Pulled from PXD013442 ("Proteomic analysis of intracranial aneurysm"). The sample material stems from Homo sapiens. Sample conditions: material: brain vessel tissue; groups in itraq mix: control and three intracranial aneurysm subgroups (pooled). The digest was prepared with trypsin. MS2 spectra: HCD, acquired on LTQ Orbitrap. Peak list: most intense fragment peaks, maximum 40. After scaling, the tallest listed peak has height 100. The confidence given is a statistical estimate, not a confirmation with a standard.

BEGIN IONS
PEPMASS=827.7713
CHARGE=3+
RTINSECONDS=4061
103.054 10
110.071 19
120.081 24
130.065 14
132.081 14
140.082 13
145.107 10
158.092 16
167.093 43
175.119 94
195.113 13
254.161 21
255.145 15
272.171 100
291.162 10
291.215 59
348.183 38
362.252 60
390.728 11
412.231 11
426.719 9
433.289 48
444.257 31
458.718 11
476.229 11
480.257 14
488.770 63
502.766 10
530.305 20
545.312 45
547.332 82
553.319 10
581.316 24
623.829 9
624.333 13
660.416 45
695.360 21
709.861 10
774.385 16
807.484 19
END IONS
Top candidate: [+144.1021]-LGEHNID[-18.0106]VLEGNEQFINAAK[+144.1021]
Confidence: 0.75
Alternatives: [+144.1021]-LGEHNIDVLE[-18.0106]GNEQFINAAK[+144.1021] 0.10
Source protein: Trypsin (P00761)
Protein positions: 58-77
Protein's organism: Sus scrofa
Measured neutral mass: 2480.292 Da
Fragment annotation, taking the likeliest candidate: 110.071 = imm(H), 120.081 = imm(F), 291.162 = b4(2+), 291.215 = y1, 348.183 = b5(2+), 362.252 = y2, 433.289 = y3, 444.257 = b3, 502.766 = b8(2+), 530.305 = y4-17, 547.332 = y4, 553.319 = a4, 581.316 = b4, 623.829 = b10(2+), 624.333 = b10(2+) isotope, 660.416 = y5, 695.360 = b5, 807.484 = y6